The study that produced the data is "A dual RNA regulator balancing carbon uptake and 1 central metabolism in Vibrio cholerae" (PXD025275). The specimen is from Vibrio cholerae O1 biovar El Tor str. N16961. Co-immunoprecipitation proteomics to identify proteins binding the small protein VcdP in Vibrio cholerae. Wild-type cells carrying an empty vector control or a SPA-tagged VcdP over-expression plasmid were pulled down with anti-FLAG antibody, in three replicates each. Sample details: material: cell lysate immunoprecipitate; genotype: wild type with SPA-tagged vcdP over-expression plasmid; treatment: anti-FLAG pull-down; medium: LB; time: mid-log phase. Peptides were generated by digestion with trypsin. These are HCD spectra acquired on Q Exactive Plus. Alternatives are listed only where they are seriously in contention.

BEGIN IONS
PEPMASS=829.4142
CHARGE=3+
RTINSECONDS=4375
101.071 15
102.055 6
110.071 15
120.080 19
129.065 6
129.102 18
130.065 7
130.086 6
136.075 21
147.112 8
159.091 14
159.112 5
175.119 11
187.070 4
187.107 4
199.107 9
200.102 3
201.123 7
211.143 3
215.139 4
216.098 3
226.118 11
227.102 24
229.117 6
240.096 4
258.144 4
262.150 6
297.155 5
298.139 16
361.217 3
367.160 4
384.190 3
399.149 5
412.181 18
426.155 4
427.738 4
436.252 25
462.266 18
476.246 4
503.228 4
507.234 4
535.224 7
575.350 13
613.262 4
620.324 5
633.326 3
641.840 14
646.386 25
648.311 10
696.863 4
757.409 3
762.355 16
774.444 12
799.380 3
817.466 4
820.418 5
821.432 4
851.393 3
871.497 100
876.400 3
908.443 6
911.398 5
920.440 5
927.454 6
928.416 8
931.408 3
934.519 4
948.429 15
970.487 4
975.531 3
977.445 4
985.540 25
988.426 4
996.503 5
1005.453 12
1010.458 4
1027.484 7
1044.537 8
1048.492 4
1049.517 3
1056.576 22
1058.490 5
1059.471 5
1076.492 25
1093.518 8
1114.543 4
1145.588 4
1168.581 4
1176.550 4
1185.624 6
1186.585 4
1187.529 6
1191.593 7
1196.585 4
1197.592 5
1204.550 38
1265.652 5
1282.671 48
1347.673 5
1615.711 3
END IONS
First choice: FSYHLNWGAQPEANPQAITVSR
How sure: very strong
Modified residues: none | Molecular formula: C112H164N32O33 | Intensity explained: 76% | Source protein: Glucans biosynthesis protein G (opgG, Q9KSG8) | Location: 430-451 | Taxon: Vibrio cholerae | Precursor neutral mass: 2485.221 Da
Fragment ions: 101.071 -> Imm-Q, 102.055 -> Imm-E, 110.071 -> Imm-H, 120.080 -> Imm-F, 129.065 -> GA internal, 136.075 -> Imm-Y, 159.091 -> Imm-W, 159.112 -> VS-CO internal, 175.119 -> y1, 187.107 -> VS internal, 199.107 -> PE-CO internal, 200.102 -> AQ internal, 201.123 -> TV internal, 215.139 -> IT internal, 226.118 -> QP internal, 227.102 -> PE internal, 262.150 -> y2, 297.155 -> AQP internal, 298.139 -> PEA internal, 361.217 -> y3, 412.181 -> PEAN internal, 427.738 -> y8-NH3^2, 436.252 -> y8^2, 462.266 -> y4, 503.228 -> b8^2, 507.234 -> a4, 535.224 -> b4, 575.350 -> y5, 633.326 -> y12-NH3^2, 641.840 -> y12^2, 646.386 -> y6, 648.311 -> b5, 696.863 -> y13-H2O^2, 762.355 -> b6, 774.444 -> y7, 871.497 -> y8, 920.440 -> a7, 931.408 -> b7-NH3, 948.429 -> b7, 985.540 -> y9, 988.426 -> b8-NH3, 1005.453 -> b8, 1048.492 -> a9, 1056.576 -> y10, 1058.490 -> b9-H2O, 1059.471 -> b9-NH3, 1076.492 -> b9, 1176.550 -> a10, 1185.624 -> y11, 1187.529 -> b10-NH3, 1204.550 -> b10, 1265.652 -> y12-NH3, 1282.671 -> y12, 1615.711 -> b14